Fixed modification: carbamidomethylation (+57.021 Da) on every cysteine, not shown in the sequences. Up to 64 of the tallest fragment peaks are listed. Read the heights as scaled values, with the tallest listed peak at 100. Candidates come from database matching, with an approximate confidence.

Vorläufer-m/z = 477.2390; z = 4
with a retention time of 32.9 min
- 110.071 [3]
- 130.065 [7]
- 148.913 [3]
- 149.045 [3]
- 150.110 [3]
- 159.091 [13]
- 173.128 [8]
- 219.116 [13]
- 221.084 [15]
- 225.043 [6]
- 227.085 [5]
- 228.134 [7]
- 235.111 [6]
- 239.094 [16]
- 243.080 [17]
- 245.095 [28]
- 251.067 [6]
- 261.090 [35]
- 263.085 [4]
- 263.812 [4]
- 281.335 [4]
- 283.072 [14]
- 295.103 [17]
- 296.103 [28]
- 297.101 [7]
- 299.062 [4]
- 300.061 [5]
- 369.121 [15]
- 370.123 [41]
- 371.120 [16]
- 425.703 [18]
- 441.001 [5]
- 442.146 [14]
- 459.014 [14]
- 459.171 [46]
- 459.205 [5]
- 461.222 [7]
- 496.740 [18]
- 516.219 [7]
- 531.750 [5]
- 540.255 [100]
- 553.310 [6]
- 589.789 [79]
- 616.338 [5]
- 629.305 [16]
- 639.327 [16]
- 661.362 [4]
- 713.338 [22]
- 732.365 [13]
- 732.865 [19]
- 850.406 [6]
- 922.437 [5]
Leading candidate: INSQWVVSAAHCYKSR
How sure: 0.99
Mods: only the fixed ones; Chemical formula: C83H128N26O24S; Monoisotopic mass: 1904.9316 Da; Matched intensity: 45%; Cleavages seen: 10 of 15; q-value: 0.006; Order taken from the database: I1-N2, S3-Q4, Y13-R16
Assigned peaks: 540.255 is y9++; 589.789 is y10++; 713.338 is y5+; 732.865 is y12++ 13C; 425.703 is y6++; 496.740 is y8++; 629.305 is b5+; 639.327 is y11++; 732.365 is y12++; 159.091 is immonium W; 461.222 is y7++; 516.219 is internal NSQW; 228.134 is b2+; 553.310 is y4+; 850.406 is y6+; 110.071 is immonium H

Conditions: Enzyme used for proteolysis: trypsin. Spectra were acquired by HCD fragmentation; the instrument was Orbitrap Fusion Lumos.